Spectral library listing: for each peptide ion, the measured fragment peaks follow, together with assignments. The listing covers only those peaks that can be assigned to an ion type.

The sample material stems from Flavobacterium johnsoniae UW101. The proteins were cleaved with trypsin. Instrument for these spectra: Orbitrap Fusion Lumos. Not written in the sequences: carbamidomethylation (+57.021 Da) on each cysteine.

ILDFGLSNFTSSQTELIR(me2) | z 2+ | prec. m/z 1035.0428
m/z 171.11 I 490 (internal-GL)
m/z 199.18 I 2881 (a2)
m/z 201.12 I 398 (internal-LS)
m/z 202.08 I 394 (internal-SN)
m/z 203.15 I 977 (y1)
m/z 205.10 I 548 (internal-FG)
m/z 227.17 I 2035 (b2)
m/z 229.12 I 531 (internal-LD)
m/z 235.11 I 1343 (internal-DF-CO)
m/z 263.10 I 1564 (internal-DF)
m/z 299.21 I 510 (y2-NH3)
m/z 316.23 I 659 (y2)
m/z 318.18 I 970 (internal-FGL)
m/z 320.12 I 3369 (internal-DFG)
m/z 342.20 I 3652 (b3)
m/z 376.18 I 341 (internal-LDF)
m/z 405.21 I 1230 (internal-FGLS)
m/z 429.32 I 1947 (y3)
m/z 433.21 I 2231 (internal-LDFG)
m/z 518.29 I 947 (a5)
m/z 546.29 I 1401 (b5)
m/z 558.36 I 989 (y4)
m/z 659.40 I 1196 (y5)
m/z 787.46 I 814 (y6)
m/z 874.49 I 3013 (y7)
m/z 961.52 I 5747 (y8)
m/z 1045.55 I 376 (y9-NH3)
m/z 1062.57 I 7847 (y9)
m/z 1191.63 I 358 (y10-H2O)
m/z 1209.64 I 5215 (y10)
m/z 1306.65 I 1000 (y11-NH3)
m/z 1323.68 I 4407 (y11)
m/z 1392.70 I 1051 (y12-H2O)
m/z 1393.69 I 1932 (y12-NH3)
m/z 1410.71 I 10000 (y12)
m/z 1523.80 I 1853 (y13)
m/z 1563.80 I 858 (y14-NH3)
m/z 1580.81 I 3835 (y14)
m/z 1727.88 I 556 (y15)
m/z 1842.90 I 530 (y16)
m/z 1843.91 I 768 (y16 isotope)
Estimated confidence: 90%

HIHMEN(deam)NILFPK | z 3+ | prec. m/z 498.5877
m/z 129.10 I 1589 (y1-H2O)
m/z 130.09 I 742 (y1-NH3)
m/z 147.11 I 1826 (y1)
m/z 194.61 I 648 (b3++)
m/z 200.14 I 408 (internal-NI-CO)
m/z 217.13 I 340 (internal-FP-CO)
m/z 223.15 I 822 (a2)
m/z 226.15 I 1991 (y2-H2O)
m/z 228.13 I 386 (internal-NI)
m/z 230.08 I 729 (internal-N(deam)N)
m/z 233.09 I 347 (internal-ME-CO)
m/z 244.16 I 10000 (y2)
m/z 245.13 I 334 (internal-FP)
m/z 251.15 I 1733 (b2)
m/z 260.13 I 576 (b4++)
m/z 261.09 I 356 (internal-ME)
m/z 269.11 I 446 (internal-HM)
m/z 324.65 I 1405 (b5++)
m/z 341.22 I 604 (internal-NIL)
m/z 343.16 I 840 (internal-N(deam)NI)
m/z 370.20 I 8286 (b3-H2O)
m/z 373.16 I 340 (b6-H2O++)
m/z 382.16 I 1349 (b6++)
m/z 388.21 I 3762 (b3)
m/z 391.23 I 3179 (y3)
m/z 398.15 I 362 (internal-HME)
m/z 430.18 I 349 (b7-H2O++)
m/z 430.67 I 833 (b7-NH3++)
m/z 439.18 I 4785 (b7++)
m/z 456.24 I 542 (internal-N(deam)NIL)
m/z 486.72 I 292 (b8-H2O++)
m/z 495.72 I 1633 (b8++)
m/z 504.32 I 1698 (y4)
m/z 519.25 I 767 (b4)
m/z 617.40 I 794 (y5)
m/z 648.29 I 1132 (b5)
m/z 731.44 I 795 (y6)
m/z 763.31 I 552 (b6)
m/z 846.47 I 1327 (y7)
m/z 849.36 I 328 (a7)
m/z 859.35 I 468 (b7-H2O)
m/z 860.34 I 518 (b7-NH3)
m/z 877.36 I 4885 (b7)
m/z 962.45 I 418 (a8)
m/z 972.43 I 354 (b8-H2O)
m/z 973.42 I 289 (b8-NH3)
m/z 975.51 I 566 (y8)
m/z 990.44 I 1940 (b8)
m/z 1103.52 I 635 (b9)
Estimated confidence: 99%